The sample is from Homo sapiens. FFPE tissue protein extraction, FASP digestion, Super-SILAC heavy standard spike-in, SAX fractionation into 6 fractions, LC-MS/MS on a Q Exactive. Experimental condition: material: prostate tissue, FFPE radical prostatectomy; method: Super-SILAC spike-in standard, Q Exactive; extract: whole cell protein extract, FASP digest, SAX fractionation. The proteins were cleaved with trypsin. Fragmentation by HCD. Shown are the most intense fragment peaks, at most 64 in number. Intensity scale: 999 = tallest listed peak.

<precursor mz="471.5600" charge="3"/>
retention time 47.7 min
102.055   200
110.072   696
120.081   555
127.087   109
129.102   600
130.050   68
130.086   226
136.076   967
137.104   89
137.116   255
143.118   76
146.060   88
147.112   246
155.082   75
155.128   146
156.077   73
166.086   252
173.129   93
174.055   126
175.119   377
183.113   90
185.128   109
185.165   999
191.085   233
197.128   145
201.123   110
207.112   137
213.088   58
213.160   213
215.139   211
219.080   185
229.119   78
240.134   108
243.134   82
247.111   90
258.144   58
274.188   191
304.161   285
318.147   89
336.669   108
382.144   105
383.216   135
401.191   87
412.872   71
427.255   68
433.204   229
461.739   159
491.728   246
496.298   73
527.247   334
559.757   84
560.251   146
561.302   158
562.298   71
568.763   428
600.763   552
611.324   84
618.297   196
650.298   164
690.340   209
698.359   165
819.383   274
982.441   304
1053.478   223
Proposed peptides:
* LVM(ox)AYEEKEER - 99%
Molecular formula: C60H97N15O22S
Calculated mass: 1411.6653 Da
Error: -5.1 ppm
Backbone bonds with an ion: 10 of 10
From protein: Chromobox protein homolog 7 (CBX7, O95931)
Location: 53-63
Organism: Homo sapiens
Stretches of unproven order: none
Peak labels:
* 102.055 = E immonium
* 136.076 = Y immonium
* 175.119 = y1
* 185.165 = a2
* 191.085 = M(ox)A-CO internal
* 213.160 = b2
* 219.080 = M(ox)A internal
* 240.134 = EK-H2O internal
* 247.111 = VM(ox) internal
* 258.144 = EK internal
* 304.161 = y2
* 318.147 = VM(ox)A internal
* 336.669 = y5-H2O++
* 382.144 = M(ox)AY internal
* 401.191 = y6-H2O++
* 433.204 = y3
* 491.728 = y7++
* 527.247 = y8++
* 561.302 = y4
* 568.763 = y9-CH4SO++
* 600.763 = y9++
* 618.297 = y10-CH4SO++
* 650.298 = y10++
* 690.340 = y5
* 819.383 = y6
* 982.441 = y7
* 1053.478 = y8